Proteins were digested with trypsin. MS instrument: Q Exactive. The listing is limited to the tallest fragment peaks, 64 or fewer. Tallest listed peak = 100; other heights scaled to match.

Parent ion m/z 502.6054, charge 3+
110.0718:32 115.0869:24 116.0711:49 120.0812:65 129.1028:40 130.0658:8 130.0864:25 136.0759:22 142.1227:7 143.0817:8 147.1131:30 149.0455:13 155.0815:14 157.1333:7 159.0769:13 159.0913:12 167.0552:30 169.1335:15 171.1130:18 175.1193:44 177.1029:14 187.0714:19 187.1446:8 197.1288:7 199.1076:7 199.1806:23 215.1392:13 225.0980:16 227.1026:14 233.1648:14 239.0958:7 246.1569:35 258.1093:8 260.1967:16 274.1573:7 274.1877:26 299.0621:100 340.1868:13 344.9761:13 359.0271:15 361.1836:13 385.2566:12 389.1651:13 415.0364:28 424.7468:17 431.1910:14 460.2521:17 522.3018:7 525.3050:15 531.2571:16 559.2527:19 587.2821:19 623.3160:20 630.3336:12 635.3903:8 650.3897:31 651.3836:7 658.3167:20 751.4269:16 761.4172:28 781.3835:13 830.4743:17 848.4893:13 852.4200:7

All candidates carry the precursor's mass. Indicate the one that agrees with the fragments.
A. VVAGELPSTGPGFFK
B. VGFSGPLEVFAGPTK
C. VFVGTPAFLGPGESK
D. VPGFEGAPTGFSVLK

It's D: VPGFEGAPTGFSVLK. Matched b and y fragment ions: 1 for A, 1 for B, 2 for C and 9 for D.

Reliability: high
Assignments:
120.0812: imm F
129.1028: y1-H2O
130.0864: y1-NH3
147.1131: y1
169.1335: a2
197.1288: b2
215.1392: y4-NH3²⁺
258.1093: internal-EGA
260.1967: y2
424.7468: y8²⁺
431.1910: internal-PGFE
559.2527: internal-PGFEGA
587.2821: b6
650.3897: y6
658.3167: b7
751.4269: y7
830.4743: y8-H2O
848.4893: y8
Probably mixed in: LTVASAIASAYVDAR/3 at m/z 503.28, with y1 175.1193, y2 246.1569, y3 361.1836, y4 460.2521, y5 623.3160, y7 781.3835, y8 852.4200